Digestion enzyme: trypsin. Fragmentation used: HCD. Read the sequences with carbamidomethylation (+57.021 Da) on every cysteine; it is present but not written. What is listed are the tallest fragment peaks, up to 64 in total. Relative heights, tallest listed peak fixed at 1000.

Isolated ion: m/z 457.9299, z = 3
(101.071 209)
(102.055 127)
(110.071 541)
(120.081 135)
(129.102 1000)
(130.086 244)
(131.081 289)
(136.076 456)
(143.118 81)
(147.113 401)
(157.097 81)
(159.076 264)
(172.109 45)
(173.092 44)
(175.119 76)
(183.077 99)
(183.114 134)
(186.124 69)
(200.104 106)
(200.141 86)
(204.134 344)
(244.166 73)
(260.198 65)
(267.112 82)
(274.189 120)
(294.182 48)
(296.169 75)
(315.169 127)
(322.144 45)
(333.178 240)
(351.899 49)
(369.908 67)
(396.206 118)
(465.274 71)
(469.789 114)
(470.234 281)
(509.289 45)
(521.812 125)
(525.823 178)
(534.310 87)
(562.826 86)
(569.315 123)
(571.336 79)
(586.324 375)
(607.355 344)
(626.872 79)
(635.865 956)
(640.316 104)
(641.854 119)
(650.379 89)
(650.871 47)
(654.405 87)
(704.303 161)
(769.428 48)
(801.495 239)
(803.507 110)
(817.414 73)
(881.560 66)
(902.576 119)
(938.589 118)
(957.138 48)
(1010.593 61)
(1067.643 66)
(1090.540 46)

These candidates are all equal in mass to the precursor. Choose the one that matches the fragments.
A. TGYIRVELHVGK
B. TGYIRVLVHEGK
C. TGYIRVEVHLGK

The peptide is TGYIRVLVHEGK (B).

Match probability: 99%
Fragment assignments: 102.055 = Imm-E; 110.071 = Imm-H; 129.102 = y1-H2O; 130.086 = y1-NH3; 131.081 = a2; 136.076 = Imm-Y; 147.113 = y1; 159.076 = b2; 186.124 = y2-H2O; 204.134 = y2; 296.169 = b5++; 315.169 = y3-H2O; 322.144 = b3; 333.178 = y3; 470.234 = y4; 525.823 = y9++; 569.315 = y5; 607.355 = y10++; 626.872 = y11-H2O++; 635.865 = y11++